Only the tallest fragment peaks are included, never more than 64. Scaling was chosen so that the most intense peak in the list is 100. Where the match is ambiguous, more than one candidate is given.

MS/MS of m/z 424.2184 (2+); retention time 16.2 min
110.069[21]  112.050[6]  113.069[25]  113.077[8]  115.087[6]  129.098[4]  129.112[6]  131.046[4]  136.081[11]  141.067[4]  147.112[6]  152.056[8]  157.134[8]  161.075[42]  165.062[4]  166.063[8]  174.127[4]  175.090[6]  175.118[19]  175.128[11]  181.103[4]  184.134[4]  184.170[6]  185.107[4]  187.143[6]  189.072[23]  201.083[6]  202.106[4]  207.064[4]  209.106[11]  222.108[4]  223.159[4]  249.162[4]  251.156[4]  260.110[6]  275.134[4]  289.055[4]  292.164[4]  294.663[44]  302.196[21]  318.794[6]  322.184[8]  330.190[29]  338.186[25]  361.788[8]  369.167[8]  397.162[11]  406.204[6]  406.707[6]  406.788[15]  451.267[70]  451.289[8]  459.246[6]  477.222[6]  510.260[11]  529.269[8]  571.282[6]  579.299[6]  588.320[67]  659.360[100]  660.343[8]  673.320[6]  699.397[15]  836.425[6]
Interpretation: GMAHLYR [highly likely]
Calculated monoisotopic mass: 846.4170 Da
Error: +6.1 ppm
Cleavages seen: 5 of 6
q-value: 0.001
Stretches of unproven order: G1-M2
Peaks accounted for:
ion	m/z
y1 +R	175.118
y2 +Y	338.186
y3 +L	451.267
y4 +H	588.320
y4++	294.663
y5 +A	659.360
y5++	330.190
b2 +GM	189.072
b3 +A	260.110
b4 +H	397.162
b6 +LY	673.320
a2	161.075
internal-AH	209.106
immonium H	110.069
immonium R	129.112

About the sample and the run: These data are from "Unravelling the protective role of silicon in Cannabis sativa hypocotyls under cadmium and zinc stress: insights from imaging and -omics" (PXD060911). Sample from Cannabis sativa. Conditions of this sample: material: hypocotyl; treatment: cadmium + silicon. Proteolysis: trypsin. Spectra from TripleTOF 6600, fragmentation method CID.